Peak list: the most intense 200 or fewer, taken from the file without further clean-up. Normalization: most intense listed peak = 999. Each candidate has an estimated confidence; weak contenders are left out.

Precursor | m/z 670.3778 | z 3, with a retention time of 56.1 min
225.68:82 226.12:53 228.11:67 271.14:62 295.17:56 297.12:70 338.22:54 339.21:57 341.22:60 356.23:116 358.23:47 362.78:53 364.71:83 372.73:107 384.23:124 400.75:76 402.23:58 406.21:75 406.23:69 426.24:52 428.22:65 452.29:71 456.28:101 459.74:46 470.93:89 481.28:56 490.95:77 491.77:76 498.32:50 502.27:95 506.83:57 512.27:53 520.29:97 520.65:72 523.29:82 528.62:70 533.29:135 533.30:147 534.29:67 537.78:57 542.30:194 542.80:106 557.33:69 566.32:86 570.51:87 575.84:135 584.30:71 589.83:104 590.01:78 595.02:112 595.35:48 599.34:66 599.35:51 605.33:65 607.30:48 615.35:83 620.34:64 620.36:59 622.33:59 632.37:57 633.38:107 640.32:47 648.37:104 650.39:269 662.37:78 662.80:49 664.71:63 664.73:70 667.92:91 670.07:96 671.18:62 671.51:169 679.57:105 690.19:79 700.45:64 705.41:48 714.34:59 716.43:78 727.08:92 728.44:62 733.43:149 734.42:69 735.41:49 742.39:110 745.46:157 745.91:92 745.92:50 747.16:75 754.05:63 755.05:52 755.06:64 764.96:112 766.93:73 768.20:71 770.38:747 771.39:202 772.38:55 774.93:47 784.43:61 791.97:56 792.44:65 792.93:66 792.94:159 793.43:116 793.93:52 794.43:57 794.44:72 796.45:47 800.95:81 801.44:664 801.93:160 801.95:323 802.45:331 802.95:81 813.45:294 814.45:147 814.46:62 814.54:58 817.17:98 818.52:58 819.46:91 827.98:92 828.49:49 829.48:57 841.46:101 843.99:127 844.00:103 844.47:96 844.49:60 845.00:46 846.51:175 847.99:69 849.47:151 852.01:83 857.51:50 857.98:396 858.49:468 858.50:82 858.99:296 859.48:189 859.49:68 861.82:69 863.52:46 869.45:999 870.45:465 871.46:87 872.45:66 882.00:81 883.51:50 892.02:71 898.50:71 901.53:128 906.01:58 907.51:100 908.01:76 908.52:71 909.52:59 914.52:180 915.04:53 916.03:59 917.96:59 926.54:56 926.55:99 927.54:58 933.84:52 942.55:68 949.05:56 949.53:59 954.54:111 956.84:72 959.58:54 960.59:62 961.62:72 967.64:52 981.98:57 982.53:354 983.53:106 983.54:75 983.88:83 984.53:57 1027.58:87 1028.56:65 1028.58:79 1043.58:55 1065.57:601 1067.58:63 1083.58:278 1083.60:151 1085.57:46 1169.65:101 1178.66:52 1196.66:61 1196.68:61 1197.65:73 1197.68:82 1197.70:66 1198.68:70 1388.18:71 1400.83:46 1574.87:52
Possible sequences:
* (+42.01)-ANSLRGEVLTLYKNLLY [secure, 99%]
Molecular formula: C92H149N23O27
Matched intensity: 47%
Cleavages seen: 11 of 16
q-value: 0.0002
Protein: Electron transfer flavoprotein regulatory factor 1 (Etfrf1, Q91V16)
Location: 2-18
Assigned peaks:
- 295.17: y(2)+
- 297.12: b(3)-H2O+
- 341.22: NLL internal
- 406.21: YKN internal
- 428.22: b(4)+
- 491.77: b(9)++
- 533.29: b(10)-H2O++
- 542.30: b(10)++
- 542.80: b(10)++ isotope
- 589.83: b(11)-H2O++
- 650.39: y(5)+
- 735.41: b(13)-H2O++
- 742.39: a(7)+
- 770.38: b(7)+
- 771.39: b(7)+ isotope
- 792.44: b(14)-H2O++
- 792.93: b(14)-NH3++
- 793.43: b(14)-NH3++ isotope
- 793.93: b(14)-NH3++ 2nd isotope
- 794.43: b(14)-NH3++ 3rd isotope
- 794.44: b(14)-NH3++ 3rd isotope
- 801.44: b(14)++
- 801.93: b(14)++ isotope
- 801.95: b(14)++ isotope
- 802.45: b(14)++ 2nd isotope
- 802.95: b(14)++ 3rd isotope
- 813.45: y(6)+
- 814.45: y(6)+ isotope
- 847.99: y(14)++
- 849.47: b(15)-NH3++
- 857.98: b(15)++
- 858.49: b(15)++ isotope
- 858.99: b(15)++ 2nd isotope
- 859.49: b(15)++ 3rd isotope
- 869.45: b(8)+
- 870.45: b(8)+ isotope
- 871.46: b(8)+ 2nd isotope
- 906.01: b(16)-NH3++
- 914.52: b(16)++
- 926.54: y(7)+
- 927.54: y(7)+ isotope
- 954.54: a(9)+
- 982.53: b(9)+
- 983.53: b(9)+ isotope
- 984.53: b(9)+ 2nd isotope
- 1027.58: y(8)+
- 1028.58: y(8)+ isotope
- 1065.57: b(10)-H2O+
- 1083.58: b(10)+
- 1178.66: b(11)-H2O+
- 1196.66: b(11)+
- 1197.68: b(11)+ isotope
- 1198.68: b(11)+ 2nd isotope

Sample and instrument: The sample is from Mus musculus. The experiment did not involve protease digestion of the sample. The mass spectrometer was timsTOF HT.